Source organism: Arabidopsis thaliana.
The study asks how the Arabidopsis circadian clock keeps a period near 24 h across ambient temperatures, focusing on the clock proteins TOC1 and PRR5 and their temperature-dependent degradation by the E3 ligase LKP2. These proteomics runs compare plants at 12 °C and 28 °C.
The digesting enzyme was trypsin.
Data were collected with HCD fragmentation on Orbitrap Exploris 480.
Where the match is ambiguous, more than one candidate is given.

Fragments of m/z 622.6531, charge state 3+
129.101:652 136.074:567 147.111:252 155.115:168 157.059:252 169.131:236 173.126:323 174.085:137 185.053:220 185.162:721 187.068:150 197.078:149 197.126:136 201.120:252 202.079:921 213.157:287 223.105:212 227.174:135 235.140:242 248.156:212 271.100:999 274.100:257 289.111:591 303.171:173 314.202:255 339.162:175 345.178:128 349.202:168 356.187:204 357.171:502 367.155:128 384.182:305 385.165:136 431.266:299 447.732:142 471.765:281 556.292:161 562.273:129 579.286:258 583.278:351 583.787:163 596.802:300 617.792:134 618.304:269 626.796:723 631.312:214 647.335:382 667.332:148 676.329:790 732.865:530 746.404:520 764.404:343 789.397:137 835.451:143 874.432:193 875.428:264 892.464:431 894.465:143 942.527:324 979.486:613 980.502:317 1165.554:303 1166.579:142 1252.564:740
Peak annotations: 147.111: y1 | 248.156: y2 | 349.202: y3 | 579.286: y5 | 764.404: y7 | 835.451: y8 | 892.464: y9 | 979.486: y10 | 1165.554: y12 | 583.278: y12^2 | 626.796: y13^2 | 676.329: y14^2 | 732.865: y15^2 | 202.079: b2 | 289.111: b3 | 129.101: y1-18 | 562.273: y5-17 | 746.404: y7-18 | 875.428: y9-17 | 617.792: y13-18^2 | 667.332: y14-18^2 | 185.053: b2-17 | 271.100: b3-18 | 384.182: b4-18 | 385.165: b4-17 | 174.085: a2 | 274.100: internal-SGE | 314.202: internal-SIL
Matches: {"SNSILVSGESGAGKTETTK": 0.99}
Theoretical neutral mass: 1864.9378 Da
Share of listed intensity explained: 54%
Cleavages seen: 14 of 18
Stretches of unproven order: S1-N2, G8-E9, G13-K14, T15-E16